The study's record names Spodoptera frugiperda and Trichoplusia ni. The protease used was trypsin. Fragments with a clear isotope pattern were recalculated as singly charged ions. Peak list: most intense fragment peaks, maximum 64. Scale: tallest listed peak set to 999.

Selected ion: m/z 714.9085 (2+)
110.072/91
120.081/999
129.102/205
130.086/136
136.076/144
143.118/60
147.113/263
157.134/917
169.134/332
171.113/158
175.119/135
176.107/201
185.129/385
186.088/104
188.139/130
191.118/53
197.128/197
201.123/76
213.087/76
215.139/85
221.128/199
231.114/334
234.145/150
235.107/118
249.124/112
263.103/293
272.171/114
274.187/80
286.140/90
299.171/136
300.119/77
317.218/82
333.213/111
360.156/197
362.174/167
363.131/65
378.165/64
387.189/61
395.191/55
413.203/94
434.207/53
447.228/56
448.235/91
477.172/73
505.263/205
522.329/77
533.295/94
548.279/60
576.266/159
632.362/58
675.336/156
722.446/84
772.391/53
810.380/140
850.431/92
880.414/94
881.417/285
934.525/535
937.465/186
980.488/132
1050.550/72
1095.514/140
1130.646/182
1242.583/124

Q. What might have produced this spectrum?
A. IGQPVPDSLYVLK - 99%

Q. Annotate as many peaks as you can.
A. y(1) (147.113), y(4) (522.329), y(6) (722.446), y(8) (934.525), y(10) (1130.646), b(2) (171.113), b(3) (299.171), y(1)-H2O (129.102), y(1)-NH3 (130.086), a(2) (143.118), imm Y (136.076)

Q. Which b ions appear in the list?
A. b2 and b3.

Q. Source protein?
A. Uridine kinase (LOC118272745, A0A9R0DLR8, Spodoptera frugiperda), residues 334 to 346.

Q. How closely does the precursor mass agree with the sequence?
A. The m/z calculates to 714.9085, so the error is 0.0 ppm.

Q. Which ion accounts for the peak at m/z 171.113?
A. m/z 171.113 represents b(2), namely the first 2 residues (IG), charge 1+.